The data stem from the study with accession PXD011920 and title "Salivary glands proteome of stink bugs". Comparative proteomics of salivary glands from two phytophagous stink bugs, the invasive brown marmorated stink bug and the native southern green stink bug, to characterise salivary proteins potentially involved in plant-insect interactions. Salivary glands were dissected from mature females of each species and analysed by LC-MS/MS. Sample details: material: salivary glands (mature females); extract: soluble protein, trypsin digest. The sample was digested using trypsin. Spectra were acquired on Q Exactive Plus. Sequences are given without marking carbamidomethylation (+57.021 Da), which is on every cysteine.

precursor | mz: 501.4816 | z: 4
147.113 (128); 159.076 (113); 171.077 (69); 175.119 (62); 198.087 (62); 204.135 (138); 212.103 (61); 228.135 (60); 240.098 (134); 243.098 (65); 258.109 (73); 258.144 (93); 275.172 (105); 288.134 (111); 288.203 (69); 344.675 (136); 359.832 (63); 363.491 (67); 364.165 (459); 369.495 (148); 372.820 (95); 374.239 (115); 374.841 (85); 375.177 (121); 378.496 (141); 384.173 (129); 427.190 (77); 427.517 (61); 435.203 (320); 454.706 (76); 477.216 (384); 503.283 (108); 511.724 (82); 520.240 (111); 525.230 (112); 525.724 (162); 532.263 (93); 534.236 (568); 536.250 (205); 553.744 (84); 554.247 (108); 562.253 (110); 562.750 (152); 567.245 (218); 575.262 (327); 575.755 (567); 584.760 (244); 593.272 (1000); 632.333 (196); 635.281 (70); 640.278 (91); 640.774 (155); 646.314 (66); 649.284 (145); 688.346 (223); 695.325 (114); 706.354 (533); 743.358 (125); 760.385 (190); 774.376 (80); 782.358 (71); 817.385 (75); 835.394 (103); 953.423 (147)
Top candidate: TGVHHYSGNNTELGTACGK
How sure: 99%
Mods: only the fixed ones | Share of listed intensity explained: 65% | Cleavages seen: 15 of 18 | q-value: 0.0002
Explained peaks:
147.113 (128) y1; 159.076 (113) b2; 171.077 (69) unknown; 175.119 (62) unknown; 198.087 (62) unknown; 204.135 (138) y2; 212.103 (61) unknown; 228.135 (60) unknown; 240.098 (134) unknown; 243.098 (65) unknown; 258.109 (73) unknown; 258.144 (93) b3; 275.172 (105) unknown; 288.134 (111) y6-H2O++; 288.203 (69) unknown; 344.675 (136) y7-H2O++; 359.832 (63) unknown; 363.491 (67) unknown; 364.165 (459) y3; 369.495 (148) unknown; 372.820 (95) unknown; 374.239 (115) unknown; 374.841 (85) unknown; 375.177 (121) unknown; 378.496 (141) unknown; 384.173 (129) unknown; 427.190 (77) unknown; 427.517 (61) unknown; 435.203 (320) y4; 454.706 (76) unknown; 477.216 (384) b9++; 503.283 (108) unknown; 511.724 (82) unknown; 520.240 (111) unknown; 525.230 (112) b10-H2O++; 525.724 (162) b10-NH3++; 532.263 (93) b5; 534.236 (568) b10++; 536.250 (205) y5; 553.744 (84) unknown; 554.247 (108) unknown; 562.253 (110) unknown; 562.750 (152) unknown; 567.245 (218) unknown; 575.262 (327) y6-H2O; 575.755 (567) b11-H2O++; 584.760 (244) b11++; 593.272 (1000) y6; 632.333 (196) unknown; 635.281 (70) unknown; 640.278 (91) b12-H2O++; 640.774 (155) b12-NH3++; 646.314 (66) unknown; 649.284 (145) b12++; 688.346 (223) y7-H2O; 695.325 (114) b6; 706.354 (533) y7; 743.358 (125) unknown; 760.385 (190) unknown; 774.376 (80) unknown; 782.358 (71) b7; 817.385 (75) y8-H2O; 835.394 (103) y8; 953.423 (147) b9